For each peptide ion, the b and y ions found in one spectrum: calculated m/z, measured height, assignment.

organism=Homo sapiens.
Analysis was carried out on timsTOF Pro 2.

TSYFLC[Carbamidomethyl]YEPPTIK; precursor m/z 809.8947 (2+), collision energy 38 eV
352.150	28	b3
458.297	15	y4
499.219	95	b4
555.350	100	y5
612.303	45	b5
684.393	28	y6
847.456	16	y7
1007.487	27	y8
1120.571	35	y9
1267.639	21	y10
1430.702	16	y11

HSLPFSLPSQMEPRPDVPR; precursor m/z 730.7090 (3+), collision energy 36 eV
225.098	29	b2
272.172	16	y2
338.182	81	b3
371.240	100	y3
418.741	51	y7 2+
582.303	81	b5
583.320	53	y5
704.854	28	y12 2+
782.420	29	b7
836.474	58	y7
878.446	26	y15 2+
910.443	44	b16 2+
926.972	88	y16 2+
965.516	38	y8
983.514	61	y17 2+
1027.030	57	y18 2+

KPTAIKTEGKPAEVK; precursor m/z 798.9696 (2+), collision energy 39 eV
375.224	12	y3
446.261	75	y4
511.324	14	b5
543.314	73	y5
639.419	15	b6
728.430	65	y7
869.509	100	b8
958.520	52	y9
1054.625	29	b10
1086.615	55	y10
1199.699	100	y11
1351.758	96	b13
1371.784	62	y13
1450.826	16	b14
1468.837	12	y14

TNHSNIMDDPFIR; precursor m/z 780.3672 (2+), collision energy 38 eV
353.157	34	b3
440.189	16	b4
532.324	100	y4
554.232	27	b5
647.351	23	y5
667.316	24	b6
762.378	4	y6
798.356	3	b7
893.419	7	y7
913.383	9	b8
1006.503	7	y8
1028.410	20	b9
1120.546	19	y9
1207.578	16	y10
1344.636	3	y11
1385.615	3	b12

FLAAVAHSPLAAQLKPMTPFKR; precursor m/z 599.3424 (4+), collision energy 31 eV
403.234	27	b4
438.742	46	y7 2+
502.789	100	y8 2+
547.335	12	y4
559.331	64	y9 2+
648.383	12	y5
658.879	73	y11 2+
694.398	30	y12 2+
779.423	11	y6
797.430	22	b8
799.466	26	y14 2+
842.982	46	y15 2+
876.476	63	y7
911.511	51	y16 2+
947.030	92	y17 2+
1004.571	11	y8
1078.604	43	b11
1117.655	48	y9
1387.788	24	y12

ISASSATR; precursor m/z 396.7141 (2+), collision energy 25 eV
276.167	6	y2
434.236	19	y4
521.268	28	y5
592.305	46	y6
679.337	100	y7

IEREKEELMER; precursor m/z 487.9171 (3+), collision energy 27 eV
304.162	91	y2
393.211	59	b6 2+
399.235	9	b3
403.689	72	y6 2+
435.202	100	y3
457.733	62	b7 2+
528.278	22	b4
532.258	34	y8 2+
548.286	99	y4
610.309	43	y9 2+
656.373	60	b5
674.830	74	y10 2+
677.329	80	y5
785.415	26	b6
806.371	67	y6
914.458	30	b7
1027.542	9	b8
1063.509	35	y8

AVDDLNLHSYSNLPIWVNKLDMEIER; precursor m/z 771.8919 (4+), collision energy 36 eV
286.140	11	b3
401.167	10	b4
417.246	40	y3
517.271	9	y8 2+
546.288	52	y4
574.292	100	y9 2+
608.286	21	b11 2+
623.827	11	y10 2+
628.294	47	b6
677.329	62	y5
716.866	77	y11 2+
741.378	74	b7
770.376	47	b14 2+
773.408	41	y12 2+
792.356	40	y6
821.935	23	y13 2+
878.437	51	b8
905.440	42	y7
965.469	37	b9
979.014	53	y16 2+
1033.535	49	y8
1104.062	13	y18 2+
1147.578	11	y9
1172.591	12	y19 2+
1215.564	10	b11
1246.646	19	y10
1329.607	11	b12
1342.697	19	y22 2+
1432.725	44	y11
1455.721	28	b25 2+
1642.862	23	y13

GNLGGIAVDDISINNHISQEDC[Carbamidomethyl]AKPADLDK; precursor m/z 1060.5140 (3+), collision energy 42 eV
512.283	27	b6
583.320	10	b7
658.341	24	y6
797.415	12	b9
857.473	40	y8
1078.008	44	y19 2+
1249.577	100	y22 2+
1299.111	27	y23 2+
1334.630	38	y24 2+
1448.193	22	y27 2+

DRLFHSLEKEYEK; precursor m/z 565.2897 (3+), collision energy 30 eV
272.135	10	b2
276.155	33	y2
335.177	11	b5 2+
378.693	40	b6 2+
385.219	71	b3
513.261	35	y8 2+
532.288	62	b4
563.804	100	b9 2+
568.261	48	y4
581.791	22	y9 2+
628.325	9	b10 2+
669.347	50	b5
696.356	19	y5
825.399	27	y6
869.463	46	b7
938.483	20	y7